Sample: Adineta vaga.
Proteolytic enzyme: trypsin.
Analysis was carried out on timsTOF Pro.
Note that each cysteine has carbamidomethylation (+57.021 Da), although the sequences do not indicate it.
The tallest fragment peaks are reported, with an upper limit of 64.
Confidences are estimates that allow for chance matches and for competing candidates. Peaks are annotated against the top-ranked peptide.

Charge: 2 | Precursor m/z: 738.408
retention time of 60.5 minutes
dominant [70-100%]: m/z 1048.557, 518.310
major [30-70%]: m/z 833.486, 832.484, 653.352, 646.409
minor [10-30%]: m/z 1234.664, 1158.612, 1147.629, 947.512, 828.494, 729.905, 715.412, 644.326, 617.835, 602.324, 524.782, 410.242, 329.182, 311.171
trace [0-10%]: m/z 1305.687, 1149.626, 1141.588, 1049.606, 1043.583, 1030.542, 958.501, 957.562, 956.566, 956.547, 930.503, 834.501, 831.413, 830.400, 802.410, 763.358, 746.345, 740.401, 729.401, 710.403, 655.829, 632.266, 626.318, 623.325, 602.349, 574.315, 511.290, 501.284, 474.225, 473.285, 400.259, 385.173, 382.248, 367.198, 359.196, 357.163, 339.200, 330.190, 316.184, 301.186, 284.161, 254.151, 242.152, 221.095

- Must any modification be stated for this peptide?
  Nope.

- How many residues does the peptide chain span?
  Number of residues: 13.

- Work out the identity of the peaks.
  518.310 (y4+), 646.409 (y5+ +K), 832.484 (y6+ +W), 947.512 (y7+ +D), 1048.557 (y8+ +T), 524.782 (y8++), 1147.629 (y9+ +V), 574.315 (y9++), 1305.687 (y11+ +TG), 653.352 (y11++), 329.182 (b4+), 644.326 (b7+ +VTD), 830.400 (b8+ +W), 958.501 (b9+ +K), 501.284 (y4-NH3+), 1030.542 (y8-H2O+), 254.151 (b3-H2O+), 311.171 (b4-H2O+), 410.242 (b5-H2O+), 511.290 (b6-H2O+), 626.318 (b7-H2O+), 301.186 (a4+), 802.410 (a8+), 930.503 (a9+), 729.401 (precursor-H2O++), 359.196 (int. TGVT), 729.905 (precursor-H2O++ M+1), 833.486 (y6+ M+1)

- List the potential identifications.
  * GLTGVTDWKPFVR | 99%

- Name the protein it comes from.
  Beta-galactosidase (XAT740_LOCUS45206, A0A815Z1S4, Adineta ricciae), residues 661 to 673 (not unique: other genes encoding it, 1).